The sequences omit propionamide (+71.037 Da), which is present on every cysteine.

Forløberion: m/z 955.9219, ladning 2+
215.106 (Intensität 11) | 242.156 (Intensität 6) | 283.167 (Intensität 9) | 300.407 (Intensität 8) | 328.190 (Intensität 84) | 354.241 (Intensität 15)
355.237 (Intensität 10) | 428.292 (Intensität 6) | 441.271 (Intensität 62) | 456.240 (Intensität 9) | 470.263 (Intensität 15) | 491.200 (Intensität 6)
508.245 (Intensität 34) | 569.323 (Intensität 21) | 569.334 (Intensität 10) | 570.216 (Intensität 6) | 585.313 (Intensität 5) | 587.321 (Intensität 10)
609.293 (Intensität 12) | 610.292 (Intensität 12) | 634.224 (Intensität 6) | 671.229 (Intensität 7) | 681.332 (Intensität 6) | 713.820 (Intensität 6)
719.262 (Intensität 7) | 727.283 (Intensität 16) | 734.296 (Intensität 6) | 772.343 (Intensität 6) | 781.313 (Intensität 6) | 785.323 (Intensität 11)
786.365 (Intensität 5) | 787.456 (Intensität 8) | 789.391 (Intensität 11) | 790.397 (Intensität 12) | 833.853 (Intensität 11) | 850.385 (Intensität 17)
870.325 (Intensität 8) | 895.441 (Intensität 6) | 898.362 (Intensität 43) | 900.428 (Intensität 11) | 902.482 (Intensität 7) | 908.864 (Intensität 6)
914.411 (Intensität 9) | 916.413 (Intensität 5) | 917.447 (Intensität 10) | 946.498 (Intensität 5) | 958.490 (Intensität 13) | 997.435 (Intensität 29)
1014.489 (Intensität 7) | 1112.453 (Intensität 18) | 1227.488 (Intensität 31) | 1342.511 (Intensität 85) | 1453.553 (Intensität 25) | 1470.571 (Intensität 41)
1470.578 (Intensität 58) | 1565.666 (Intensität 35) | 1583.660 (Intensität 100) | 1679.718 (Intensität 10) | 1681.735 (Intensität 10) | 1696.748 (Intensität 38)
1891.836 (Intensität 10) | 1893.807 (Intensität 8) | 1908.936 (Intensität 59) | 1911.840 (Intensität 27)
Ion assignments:
- 508.245: y4+
- 609.293: y5+ +T
- 898.362: y7+ +DC
- 997.435: y8+ +V
- 1112.453: y9+ +D
- 1227.488: y10+ +D
- 1342.511: y11+ +D
- 1470.571: y12+ +Q
- 1583.660: y13+ +L
- 1696.748: y14+ +I
- 215.106: b2+ +DV
- 328.190: b3+ +I
- 441.271: b4+ +L
- 569.334: b5+ +Q
- 914.411: b8+ +DDD
- 1453.553: y12-NH3+
- 727.283: y12-NH3++
- 1565.666: y13-H2O+
- 1679.718: y14-NH3+
- 355.237: internal-ILQ
- 470.263: internal-ILQD
Candidate sequences: {"DVILQDDDVDCTMTEK": "99%"}
Modifications: only the fixed ones | Molecular formula: C77H127N19O33S2 | Calculated monoisotopic mass: 1909.8285 Da | Stretches of unproven order: D1-V2, D10-C11, M13-K16

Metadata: Organism of origin: Homo sapiens. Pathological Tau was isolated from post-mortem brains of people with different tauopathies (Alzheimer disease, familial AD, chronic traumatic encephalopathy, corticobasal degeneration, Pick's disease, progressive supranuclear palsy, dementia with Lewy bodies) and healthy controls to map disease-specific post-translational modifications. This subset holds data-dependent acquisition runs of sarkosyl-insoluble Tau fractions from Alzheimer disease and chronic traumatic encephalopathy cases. Sample conditions: material: cerebral cortex; clinical group: Alzheimer disease; extract: sarkosyl-insoluble fraction. The protein sample was treated with trypsin for digestion. Run on timsTOF Pro.